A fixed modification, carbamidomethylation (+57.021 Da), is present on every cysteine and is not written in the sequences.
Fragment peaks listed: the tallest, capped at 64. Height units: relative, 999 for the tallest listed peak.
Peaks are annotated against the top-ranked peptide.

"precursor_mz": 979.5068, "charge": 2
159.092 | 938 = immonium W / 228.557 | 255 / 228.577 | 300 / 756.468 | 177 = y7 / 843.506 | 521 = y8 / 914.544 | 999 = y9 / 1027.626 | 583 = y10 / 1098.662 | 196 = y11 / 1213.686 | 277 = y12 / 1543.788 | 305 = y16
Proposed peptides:
1) DIWGSDADALASAANLLVR | 90%
Elemental formula: C85H136N24O29
Precursor error: +4.4 ppm
Matched intensity: 88%
Cleavages seen: 7 of 18
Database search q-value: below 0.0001

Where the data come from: The sample was prepared from Caulobacter vibrioides. The sample: strain: NA1000 derivative; material: cells; extract: anti-FLAG co-immunoprecipitation after formaldehyde crosslinking. The digesting enzyme was trypsin. Recorded with HCD fragmentation (instrument: Q Exactive Plus).